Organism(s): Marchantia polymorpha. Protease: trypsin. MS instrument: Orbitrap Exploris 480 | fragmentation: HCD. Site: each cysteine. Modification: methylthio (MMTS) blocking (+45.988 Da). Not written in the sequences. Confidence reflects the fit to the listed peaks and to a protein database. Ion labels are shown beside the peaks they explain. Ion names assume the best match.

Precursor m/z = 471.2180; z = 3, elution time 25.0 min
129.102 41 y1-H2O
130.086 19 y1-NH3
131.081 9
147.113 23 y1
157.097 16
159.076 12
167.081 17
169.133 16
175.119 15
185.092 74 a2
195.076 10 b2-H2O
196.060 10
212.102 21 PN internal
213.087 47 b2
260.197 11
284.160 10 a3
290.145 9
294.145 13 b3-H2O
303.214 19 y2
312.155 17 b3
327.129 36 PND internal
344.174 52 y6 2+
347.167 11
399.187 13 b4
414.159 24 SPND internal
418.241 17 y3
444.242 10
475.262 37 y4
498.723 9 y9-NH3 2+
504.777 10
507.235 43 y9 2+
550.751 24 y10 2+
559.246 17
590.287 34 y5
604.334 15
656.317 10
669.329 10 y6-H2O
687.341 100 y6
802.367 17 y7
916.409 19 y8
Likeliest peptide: DPVSPNDPDGDRK
Certainty: confident, 99%
Other possibilities: none close
Mods: none; Elemental formula: C57H90N18O24; Cleavages seen: 11 of 12; From protein: Small acidic protein-like domain-containing protein (AXG93_2841s1210, A0A176WR45); Protein's organism: Marchantia polymorpha; Neutral mass: 1410.632 Da; Order not shown by the fragments: D1-P2